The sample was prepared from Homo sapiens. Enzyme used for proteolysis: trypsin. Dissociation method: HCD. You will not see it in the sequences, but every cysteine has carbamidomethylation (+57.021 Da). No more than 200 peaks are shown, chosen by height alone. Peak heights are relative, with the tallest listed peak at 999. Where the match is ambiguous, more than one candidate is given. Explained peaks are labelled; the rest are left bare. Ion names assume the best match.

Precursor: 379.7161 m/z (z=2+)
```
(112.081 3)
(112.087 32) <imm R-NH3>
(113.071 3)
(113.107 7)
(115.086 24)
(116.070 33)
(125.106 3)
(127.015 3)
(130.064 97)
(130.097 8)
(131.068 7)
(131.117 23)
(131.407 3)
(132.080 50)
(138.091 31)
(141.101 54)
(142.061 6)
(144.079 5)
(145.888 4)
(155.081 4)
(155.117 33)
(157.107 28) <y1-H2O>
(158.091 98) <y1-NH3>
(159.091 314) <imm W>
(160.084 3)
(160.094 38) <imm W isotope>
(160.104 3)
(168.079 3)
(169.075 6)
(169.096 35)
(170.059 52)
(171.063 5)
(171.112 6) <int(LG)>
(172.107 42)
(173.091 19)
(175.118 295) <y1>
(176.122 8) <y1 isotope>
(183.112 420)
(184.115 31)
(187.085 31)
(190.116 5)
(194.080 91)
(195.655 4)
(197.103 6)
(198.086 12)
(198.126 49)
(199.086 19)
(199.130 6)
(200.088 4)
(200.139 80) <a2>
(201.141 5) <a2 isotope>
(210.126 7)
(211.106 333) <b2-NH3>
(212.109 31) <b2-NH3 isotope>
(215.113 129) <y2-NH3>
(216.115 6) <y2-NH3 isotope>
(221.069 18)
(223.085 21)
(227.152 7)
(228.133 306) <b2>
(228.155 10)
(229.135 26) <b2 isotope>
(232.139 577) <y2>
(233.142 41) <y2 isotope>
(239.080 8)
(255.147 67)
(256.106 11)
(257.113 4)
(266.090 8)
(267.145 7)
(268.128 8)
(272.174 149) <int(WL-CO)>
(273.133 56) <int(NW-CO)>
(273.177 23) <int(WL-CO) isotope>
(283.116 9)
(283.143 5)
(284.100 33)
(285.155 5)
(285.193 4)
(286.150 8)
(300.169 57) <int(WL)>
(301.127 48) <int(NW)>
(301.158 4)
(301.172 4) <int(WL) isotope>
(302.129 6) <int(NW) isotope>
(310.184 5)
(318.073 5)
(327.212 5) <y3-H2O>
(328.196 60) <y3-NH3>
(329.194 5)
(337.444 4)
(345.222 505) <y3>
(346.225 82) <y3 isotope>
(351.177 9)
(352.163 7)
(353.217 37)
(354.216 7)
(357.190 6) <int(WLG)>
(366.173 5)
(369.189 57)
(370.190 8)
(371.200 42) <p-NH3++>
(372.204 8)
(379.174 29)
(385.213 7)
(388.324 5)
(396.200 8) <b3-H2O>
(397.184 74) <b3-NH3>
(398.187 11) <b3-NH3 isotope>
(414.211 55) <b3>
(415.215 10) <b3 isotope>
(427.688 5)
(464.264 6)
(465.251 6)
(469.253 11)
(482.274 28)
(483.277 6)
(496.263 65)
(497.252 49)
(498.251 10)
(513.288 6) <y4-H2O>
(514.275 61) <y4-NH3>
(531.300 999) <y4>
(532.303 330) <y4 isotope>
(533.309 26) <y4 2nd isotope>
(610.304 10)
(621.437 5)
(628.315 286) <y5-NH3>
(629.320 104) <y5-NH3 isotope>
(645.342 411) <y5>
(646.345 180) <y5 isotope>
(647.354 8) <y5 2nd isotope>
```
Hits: {"LNWLGR": 0.99}
Chemical formula: C35H55N11O8
Calculated monoisotopic mass: 757.4235 Da
Bonds covered: 5 of 5
Protein's organism: Homo sapiens
Residues the ladder does not order: none